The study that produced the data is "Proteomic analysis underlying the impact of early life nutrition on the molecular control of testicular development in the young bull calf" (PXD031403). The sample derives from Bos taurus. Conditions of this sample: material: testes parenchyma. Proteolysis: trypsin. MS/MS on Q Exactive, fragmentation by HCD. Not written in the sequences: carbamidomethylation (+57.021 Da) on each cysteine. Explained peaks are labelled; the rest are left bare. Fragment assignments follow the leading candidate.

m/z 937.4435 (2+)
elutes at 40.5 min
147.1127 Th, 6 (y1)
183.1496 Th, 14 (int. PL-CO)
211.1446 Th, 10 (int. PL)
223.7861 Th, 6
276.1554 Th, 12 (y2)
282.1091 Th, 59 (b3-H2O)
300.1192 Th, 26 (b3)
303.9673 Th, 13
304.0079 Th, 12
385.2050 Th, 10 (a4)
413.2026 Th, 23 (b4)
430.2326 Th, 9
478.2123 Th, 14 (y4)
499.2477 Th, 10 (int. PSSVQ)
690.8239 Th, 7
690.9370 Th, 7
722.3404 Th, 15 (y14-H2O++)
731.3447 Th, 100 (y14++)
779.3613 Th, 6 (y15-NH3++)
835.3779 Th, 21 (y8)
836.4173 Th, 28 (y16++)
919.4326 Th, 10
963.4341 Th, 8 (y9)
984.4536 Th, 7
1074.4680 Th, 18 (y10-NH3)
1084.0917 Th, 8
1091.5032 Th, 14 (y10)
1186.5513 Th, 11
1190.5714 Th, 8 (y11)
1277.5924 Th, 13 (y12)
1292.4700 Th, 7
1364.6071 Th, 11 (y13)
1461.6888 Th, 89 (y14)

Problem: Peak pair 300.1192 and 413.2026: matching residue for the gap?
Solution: gap=113.0834; residue=leucine or isoleucine (L/I); residue mass=113.0841

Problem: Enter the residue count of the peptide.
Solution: Peptide length = 18 residues.

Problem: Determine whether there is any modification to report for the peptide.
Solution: No, nothing to report.

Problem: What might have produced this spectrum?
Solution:
* DSPLPSSVQQGSNVSDEK, 99%

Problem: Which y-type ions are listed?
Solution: y1, y2, y4, y8, y9, y10, y11, y12, y13, y14 and y16.

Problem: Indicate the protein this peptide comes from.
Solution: TBC1 domain family member 8B (TBC1D8B, F1MSJ6), residues 717 to 734.

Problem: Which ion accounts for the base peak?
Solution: m/z 731.3447 is assigned as y14++, that is, the last 14 residues (PSSVQQGSNVSDEK), charge 2+.